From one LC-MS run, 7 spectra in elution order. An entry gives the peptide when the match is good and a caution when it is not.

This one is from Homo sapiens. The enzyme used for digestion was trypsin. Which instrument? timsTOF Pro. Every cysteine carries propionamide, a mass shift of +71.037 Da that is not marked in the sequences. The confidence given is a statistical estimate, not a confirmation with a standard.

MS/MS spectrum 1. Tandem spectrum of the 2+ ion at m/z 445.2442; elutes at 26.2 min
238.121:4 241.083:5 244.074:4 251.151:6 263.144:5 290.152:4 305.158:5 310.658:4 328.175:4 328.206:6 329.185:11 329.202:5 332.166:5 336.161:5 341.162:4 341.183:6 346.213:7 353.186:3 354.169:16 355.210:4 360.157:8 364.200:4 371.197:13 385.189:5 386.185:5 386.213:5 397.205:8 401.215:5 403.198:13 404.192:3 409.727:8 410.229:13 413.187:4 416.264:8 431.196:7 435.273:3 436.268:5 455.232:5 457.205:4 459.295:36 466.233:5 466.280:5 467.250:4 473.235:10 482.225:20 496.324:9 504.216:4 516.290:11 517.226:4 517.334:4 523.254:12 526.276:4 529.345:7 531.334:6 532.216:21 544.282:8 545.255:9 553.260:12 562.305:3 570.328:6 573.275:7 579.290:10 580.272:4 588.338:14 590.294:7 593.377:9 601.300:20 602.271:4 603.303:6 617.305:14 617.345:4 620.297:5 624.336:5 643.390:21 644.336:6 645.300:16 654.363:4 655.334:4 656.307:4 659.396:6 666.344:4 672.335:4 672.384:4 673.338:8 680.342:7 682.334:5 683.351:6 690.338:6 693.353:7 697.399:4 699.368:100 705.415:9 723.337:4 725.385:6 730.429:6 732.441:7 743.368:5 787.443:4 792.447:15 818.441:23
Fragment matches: 329.19: y3-17 | 346.21: y3 | 401.22: y7-17^2 | 403.20: a4 | 409.73: y7^2 | 413.19: b4-18 | 431.20: b4 | 459.30: y4 | 526.28: b5-18 | 544.28: b5 | 570.33: y5-18 | 588.34: y5 | 672.34: b6 | 743.37: b7 | 818.44: y7
Proposed sequence: AFT[Dehydrated]ELQAK
Chance of being right: 0.85
Runners-up: anything else (prob. 0.15)
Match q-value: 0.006; Measured neutral mass: 888.474 Da

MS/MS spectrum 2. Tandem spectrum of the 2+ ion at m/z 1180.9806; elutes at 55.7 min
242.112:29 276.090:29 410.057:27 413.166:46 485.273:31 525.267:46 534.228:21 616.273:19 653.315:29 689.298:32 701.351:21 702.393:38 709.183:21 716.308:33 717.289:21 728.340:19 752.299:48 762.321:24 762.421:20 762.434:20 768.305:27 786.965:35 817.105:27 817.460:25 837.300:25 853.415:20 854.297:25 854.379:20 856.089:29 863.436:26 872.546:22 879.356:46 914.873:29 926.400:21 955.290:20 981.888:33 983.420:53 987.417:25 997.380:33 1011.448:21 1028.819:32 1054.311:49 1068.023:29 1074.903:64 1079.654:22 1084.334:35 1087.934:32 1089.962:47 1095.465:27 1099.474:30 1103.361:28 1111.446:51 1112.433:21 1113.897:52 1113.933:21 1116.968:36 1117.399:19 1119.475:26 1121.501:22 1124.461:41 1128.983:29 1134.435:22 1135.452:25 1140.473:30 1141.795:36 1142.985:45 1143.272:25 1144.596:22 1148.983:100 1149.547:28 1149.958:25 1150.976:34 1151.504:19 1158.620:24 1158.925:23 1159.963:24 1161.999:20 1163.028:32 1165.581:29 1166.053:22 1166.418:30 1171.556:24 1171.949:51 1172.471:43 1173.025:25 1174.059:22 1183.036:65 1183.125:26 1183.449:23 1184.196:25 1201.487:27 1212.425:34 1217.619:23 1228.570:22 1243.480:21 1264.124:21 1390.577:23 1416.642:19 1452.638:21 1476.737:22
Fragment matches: none
Proposed sequence: no reliable match
Measured neutral mass: 2359.947 Da

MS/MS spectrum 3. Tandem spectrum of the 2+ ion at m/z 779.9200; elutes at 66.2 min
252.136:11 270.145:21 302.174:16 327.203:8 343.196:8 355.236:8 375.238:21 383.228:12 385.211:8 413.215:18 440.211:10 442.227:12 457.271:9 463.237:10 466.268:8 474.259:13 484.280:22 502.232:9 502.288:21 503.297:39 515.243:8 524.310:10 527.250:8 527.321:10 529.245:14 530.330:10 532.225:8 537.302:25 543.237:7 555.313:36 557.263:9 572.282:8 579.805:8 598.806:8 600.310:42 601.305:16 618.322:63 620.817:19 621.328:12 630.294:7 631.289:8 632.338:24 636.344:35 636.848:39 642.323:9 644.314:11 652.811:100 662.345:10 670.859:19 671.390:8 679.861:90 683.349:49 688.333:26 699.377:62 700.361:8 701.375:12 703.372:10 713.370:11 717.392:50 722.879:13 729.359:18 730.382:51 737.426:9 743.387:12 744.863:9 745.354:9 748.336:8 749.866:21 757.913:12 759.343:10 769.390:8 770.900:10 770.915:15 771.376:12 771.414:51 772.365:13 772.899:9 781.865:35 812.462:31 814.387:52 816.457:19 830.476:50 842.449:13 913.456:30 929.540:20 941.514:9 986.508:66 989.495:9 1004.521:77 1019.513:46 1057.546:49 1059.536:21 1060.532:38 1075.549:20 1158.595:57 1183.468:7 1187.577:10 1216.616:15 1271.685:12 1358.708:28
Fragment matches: 270.15: b3-18 | 302.17: int. TSL | 375.24: y3 | 383.23: b4-18 | 385.21: int. TSLT[Dehydrated] | 466.27: b5-18 | 484.28: b5 | 502.23: int. CLVD | 503.30: y4 | 527.32: a6 | 537.30: b6-18 | 555.31: b6 | 579.81: y10^2 | 600.31: y5-18 | 601.31: y5-17 | 618.32: y5 | 636.34: y11^2 | 636.85: y11^2 13C | 670.86: y12-18^2 | 679.86: y12^2 | 699.38: y6-18 | 700.36: y6-17 | 717.39: y6 | 729.36: b7 | 730.38: y13^2 | 770.92: precursor-18^2 | 771.41: precursor-17^2 | 812.46: y7-18 | 830.48: y7 | 842.45: b8 | 941.51: b9 | 986.51: y8-18 | 1004.52: y8 | 1057.55: y9-18 | 1075.55: y9 | 1158.60: y10 | 1271.69: y11 | 1358.71: y12
Proposed sequence: VTSLT[Dehydrated]ACLVDQSLR
Chance of being right: 0.75
Runners-up: anything else (prob. 0.25)
Measured neutral mass: 1557.825 Da

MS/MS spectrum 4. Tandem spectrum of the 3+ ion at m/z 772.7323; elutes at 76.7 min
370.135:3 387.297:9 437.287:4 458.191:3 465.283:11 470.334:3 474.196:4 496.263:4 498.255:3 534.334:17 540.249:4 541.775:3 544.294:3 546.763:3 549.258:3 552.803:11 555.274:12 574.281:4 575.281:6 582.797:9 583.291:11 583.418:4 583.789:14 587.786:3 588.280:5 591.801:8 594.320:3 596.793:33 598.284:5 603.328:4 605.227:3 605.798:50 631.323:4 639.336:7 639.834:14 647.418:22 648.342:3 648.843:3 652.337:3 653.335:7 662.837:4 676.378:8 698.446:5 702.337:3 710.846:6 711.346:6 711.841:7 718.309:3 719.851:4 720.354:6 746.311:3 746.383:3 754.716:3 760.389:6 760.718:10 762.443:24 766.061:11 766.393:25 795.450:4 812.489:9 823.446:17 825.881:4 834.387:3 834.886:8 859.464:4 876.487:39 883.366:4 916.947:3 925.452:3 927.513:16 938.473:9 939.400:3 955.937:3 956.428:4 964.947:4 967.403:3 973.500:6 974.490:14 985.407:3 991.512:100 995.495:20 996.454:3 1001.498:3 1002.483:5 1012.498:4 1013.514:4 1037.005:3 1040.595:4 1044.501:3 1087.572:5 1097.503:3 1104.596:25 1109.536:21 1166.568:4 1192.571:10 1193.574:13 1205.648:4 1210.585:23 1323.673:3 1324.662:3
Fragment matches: none
Proposed sequence: no reliable match
Measured neutral mass: 2315.175 Da

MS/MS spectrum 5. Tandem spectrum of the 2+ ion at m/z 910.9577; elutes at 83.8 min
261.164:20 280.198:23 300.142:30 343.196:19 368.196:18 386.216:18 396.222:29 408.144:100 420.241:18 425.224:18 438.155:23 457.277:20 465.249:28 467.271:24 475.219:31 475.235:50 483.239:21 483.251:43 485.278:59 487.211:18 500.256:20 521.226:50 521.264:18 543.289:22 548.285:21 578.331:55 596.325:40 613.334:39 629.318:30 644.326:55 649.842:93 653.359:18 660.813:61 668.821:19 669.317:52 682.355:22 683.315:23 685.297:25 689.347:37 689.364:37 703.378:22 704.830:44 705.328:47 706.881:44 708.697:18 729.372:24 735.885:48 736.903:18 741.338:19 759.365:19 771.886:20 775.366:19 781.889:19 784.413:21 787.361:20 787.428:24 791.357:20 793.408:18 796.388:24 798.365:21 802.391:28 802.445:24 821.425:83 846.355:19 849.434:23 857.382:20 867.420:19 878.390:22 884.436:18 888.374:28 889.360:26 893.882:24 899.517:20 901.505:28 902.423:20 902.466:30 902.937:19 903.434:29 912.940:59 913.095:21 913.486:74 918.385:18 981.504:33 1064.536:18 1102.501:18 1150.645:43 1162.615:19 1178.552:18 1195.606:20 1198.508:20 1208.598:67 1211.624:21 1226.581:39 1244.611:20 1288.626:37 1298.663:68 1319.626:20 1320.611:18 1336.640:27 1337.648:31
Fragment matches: 368.20: b5-18 | 457.28: a6 | 465.25: y4 | 485.28: b6 | 578.33: y5 | 613.33: b7 | 668.82: y12^2 | 796.39: b10-18 | 821.43: y7 | 1064.54: y9 | 1208.60: y11 | 1226.58: b13-17 | 1319.63: y12-17 | 1336.64: y12 | 1337.65: y12 13C
Proposed sequence: AASVGVQGSGWGWLGFNK
Chance of being right: 0.75
Runners-up: anything else (prob. 0.25)
Measured neutral mass: 1819.901 Da

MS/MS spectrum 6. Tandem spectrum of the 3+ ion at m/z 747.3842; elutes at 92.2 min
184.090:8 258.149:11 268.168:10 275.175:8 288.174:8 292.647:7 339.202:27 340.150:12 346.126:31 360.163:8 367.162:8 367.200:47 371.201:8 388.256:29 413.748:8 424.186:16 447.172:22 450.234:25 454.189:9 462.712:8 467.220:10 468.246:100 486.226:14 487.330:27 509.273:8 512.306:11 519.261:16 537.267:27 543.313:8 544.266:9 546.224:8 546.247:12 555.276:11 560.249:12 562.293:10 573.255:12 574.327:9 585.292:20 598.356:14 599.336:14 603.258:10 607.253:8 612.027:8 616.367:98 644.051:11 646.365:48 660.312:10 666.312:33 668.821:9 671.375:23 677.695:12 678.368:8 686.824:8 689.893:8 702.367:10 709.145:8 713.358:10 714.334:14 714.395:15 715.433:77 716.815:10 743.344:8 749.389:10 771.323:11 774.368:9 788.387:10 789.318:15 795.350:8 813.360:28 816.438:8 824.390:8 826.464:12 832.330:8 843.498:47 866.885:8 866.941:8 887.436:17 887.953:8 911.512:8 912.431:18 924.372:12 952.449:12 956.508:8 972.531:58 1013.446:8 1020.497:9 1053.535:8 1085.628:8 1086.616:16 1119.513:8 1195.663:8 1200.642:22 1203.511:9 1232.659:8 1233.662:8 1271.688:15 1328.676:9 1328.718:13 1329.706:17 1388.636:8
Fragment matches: 258.15: y2-17 | 275.18: y2 | 339.20: a4 | 346.13: int. SEE | 367.20: b4 | 388.26: y3 | 447.17: int. TSEE | 450.23: b5-18 | 468.25: b5 | 487.33: y4 | 537.27: b6-18 | 543.31: y9^2 | 555.28: b6 | 598.36: y5-18 | 599.34: y5-17 | 616.37: y5 | 666.31: b7-18 | 714.40: y13^2 | 715.43: y6 | 795.35: b8-18 | 813.36: b8 | 826.46: y7-17 | 843.50: y7 | 912.43: b9 | 972.53: y8 | 1085.63: y9 | 1200.64: y10 | 1271.69: y11 | 1328.72: y12
Proposed sequence: [Glu->pyro-Glu]-EAALTSEEVGADLEQVEVLQK
Chance of being right: 0.70
Runners-up: anything else (prob. 0.30)
Measured neutral mass: 2239.131 Da

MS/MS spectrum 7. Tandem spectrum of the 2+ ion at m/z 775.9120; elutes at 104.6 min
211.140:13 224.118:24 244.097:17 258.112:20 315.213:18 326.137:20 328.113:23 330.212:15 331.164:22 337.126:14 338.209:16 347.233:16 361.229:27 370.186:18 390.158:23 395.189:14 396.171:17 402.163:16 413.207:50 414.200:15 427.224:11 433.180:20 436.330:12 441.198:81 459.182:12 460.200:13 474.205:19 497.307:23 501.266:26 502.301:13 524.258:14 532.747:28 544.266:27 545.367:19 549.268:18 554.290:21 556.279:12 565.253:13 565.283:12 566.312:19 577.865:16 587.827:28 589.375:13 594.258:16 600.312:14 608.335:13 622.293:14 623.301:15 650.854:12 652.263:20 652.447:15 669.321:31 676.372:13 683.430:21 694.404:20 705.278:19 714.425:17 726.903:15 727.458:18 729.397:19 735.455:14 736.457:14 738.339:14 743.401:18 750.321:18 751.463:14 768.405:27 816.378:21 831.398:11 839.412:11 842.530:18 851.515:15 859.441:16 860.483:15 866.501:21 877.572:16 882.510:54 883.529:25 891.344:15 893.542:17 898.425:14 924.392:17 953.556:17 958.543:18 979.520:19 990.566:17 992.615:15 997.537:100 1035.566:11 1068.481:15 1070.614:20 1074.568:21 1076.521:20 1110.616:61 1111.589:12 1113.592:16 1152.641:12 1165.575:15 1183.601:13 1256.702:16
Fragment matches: 328.11: b3 | 347.23: y3 | 413.21: a4 | 441.20: b4 | 554.29: b5 | 669.32: b6 | 735.46: y7 | 816.38: b7 | 882.51: y8 | 979.52: y9-18 | 997.54: y9 | 1076.52: b9 | 1110.62: y10
Proposed sequence: [Glu->pyro-Glu]-ESEIIDFFLGASLK
Chance of being right: 0.75
Runners-up: anything else (prob. 0.25)
Measured neutral mass: 1549.809 Da